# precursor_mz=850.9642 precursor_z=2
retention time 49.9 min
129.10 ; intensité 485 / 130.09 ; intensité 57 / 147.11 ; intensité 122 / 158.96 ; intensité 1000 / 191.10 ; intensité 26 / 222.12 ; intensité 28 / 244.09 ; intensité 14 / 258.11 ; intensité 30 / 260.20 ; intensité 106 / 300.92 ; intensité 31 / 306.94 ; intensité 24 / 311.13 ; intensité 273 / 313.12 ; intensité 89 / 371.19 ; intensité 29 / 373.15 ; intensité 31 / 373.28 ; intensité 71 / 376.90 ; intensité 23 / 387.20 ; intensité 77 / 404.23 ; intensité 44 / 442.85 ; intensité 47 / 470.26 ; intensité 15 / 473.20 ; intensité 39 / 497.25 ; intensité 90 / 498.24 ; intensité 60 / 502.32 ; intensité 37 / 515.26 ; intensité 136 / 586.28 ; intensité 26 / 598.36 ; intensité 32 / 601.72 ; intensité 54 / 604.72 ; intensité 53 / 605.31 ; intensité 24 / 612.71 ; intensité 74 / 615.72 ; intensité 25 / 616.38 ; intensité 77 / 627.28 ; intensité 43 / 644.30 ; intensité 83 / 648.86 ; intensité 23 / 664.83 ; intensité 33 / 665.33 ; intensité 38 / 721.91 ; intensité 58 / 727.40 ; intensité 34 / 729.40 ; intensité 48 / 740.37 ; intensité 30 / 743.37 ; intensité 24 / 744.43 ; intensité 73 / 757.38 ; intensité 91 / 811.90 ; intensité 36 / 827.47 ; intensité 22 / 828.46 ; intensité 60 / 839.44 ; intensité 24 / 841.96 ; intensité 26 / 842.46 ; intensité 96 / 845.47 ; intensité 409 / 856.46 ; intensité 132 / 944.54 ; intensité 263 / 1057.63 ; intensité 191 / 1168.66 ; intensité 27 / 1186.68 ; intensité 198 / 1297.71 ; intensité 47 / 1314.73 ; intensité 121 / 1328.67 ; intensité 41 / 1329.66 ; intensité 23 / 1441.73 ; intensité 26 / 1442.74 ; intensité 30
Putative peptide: unassigned
Observed mass: 1699.914 Da

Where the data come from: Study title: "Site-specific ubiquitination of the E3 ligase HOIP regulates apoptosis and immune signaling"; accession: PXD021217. Origin (species): Homo sapiens. Recorded for this sample: strain: HEK293T; material: cells; extract: GST-linear TUBE pulldown, in-gel tryptic digest. Protease for the digest: trypsin. Instrument used: Q Exactive. Fragmentation used: HCD.